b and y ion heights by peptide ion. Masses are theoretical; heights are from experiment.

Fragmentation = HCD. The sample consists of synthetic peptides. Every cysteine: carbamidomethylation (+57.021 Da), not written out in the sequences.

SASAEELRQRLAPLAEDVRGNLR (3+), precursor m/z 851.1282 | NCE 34
159.076  136 "b2"; 175.119  318 "y1"; 246.108  91 "b3"
288.203  45 "y2"; 357.722  773 "y6++"; 415.236  91 "y7++"
459.267  182 "y4"; 564.791  182 "b10++"; 620.344  91 "y11++"
621.333  45 "b11++"; 656.852  91 "b12++"; 712.404  45 "y13++"
714.437  273 "y6"; 797.439  45 "b15++"; 829.464  91 "y7"
861.960  182 "b16++"; 919.474  1000 "b17++"; 1189.133  45 "b22++"

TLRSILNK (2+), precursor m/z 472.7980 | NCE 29
147.113  360 "y1"; 215.139  10 "b2"; 261.156  460 "y2"
342.724  10 "b6++"; 371.240  50 "b3"; 374.240  120 "y3"
458.272  150 "b4"; 571.356  790 "b5"; 684.440  1000 "b6"
798.483  480 "b7"

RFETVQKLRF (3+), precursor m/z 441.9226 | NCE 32
166.086  390 "y1"; 282.187  40 "y4++"; 304.177  110 "b2"
322.187  140 "y2"; 433.219  490 "b3"; 435.271  470 "y3"
534.267  1000 "b4"; 563.366  620 "y4"; 633.336  420 "b5"
691.425  580 "y5"; 761.394  110 "b6"; 790.493  50 "y6"

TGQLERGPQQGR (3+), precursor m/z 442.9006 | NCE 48
159.076  550 "b2"; 175.119  960 "y1"; 232.140  440 "y2"
287.135  110 "b3"; 293.159  100 "y5++"; 360.199  450 "y3"
399.720  200 "y7++"; 400.219  120 "b4"; 464.241  170 "y8++"
488.258  140 "y4"; 520.783  170 "y9++"; 576.791  50 "b11++"
585.310  490 "y5"; 613.323  70 "y11++"; 642.332  1000 "y6"